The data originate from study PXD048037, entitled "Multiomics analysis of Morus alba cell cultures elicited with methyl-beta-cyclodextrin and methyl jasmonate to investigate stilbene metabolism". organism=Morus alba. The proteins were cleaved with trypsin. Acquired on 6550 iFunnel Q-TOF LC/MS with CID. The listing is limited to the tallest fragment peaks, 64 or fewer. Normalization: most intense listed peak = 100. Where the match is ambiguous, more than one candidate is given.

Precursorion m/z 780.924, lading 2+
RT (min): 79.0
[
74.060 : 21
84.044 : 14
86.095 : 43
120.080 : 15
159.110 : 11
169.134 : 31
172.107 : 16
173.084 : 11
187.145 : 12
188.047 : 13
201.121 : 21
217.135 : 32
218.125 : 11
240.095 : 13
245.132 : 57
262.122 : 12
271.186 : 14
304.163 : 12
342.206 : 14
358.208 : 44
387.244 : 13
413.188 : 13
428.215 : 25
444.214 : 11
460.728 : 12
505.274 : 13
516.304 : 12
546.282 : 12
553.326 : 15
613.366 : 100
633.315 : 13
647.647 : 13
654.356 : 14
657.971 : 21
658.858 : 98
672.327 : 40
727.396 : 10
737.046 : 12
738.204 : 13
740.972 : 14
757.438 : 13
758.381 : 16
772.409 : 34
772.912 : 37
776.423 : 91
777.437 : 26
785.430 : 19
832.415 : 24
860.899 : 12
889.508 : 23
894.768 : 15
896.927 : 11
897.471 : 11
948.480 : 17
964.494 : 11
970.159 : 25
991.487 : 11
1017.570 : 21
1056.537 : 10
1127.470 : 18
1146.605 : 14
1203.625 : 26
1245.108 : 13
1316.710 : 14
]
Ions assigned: 304.16 = y2, 516.30 = y4, 613.37 = y5, 776.42 = y6, 889.51 = y7, 1017.57 = y8, 1146.61 = y9, 1203.63 = y10, 1316.71 = y11, 658.86 = y11^2, 245.13 = b2, 358.21 = b3, 672.33 = b6, 785.43 = b7, 948.48 = b8, 217.14 = a2, 772.41 = parent-NH3^2, 428.22 = LGEQ internal, 84.04 = imm E-H2O, 86.10 = imm L/I, 772.91 = parent-NH3^2 iso1
Interpretation: LMLGEQLYPLVER 99%
Matched intensity: 55%
Backbone bonds with an ion: 9 of 12
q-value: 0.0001
Protein match: Polyadenylate-binding protein (L484_002728, W9QI86)
Position in protein: 572-584
Observed mass: 1559.833 Da
Residues whose order the peaks leave open: L1-M2, L10-V11, E12-R13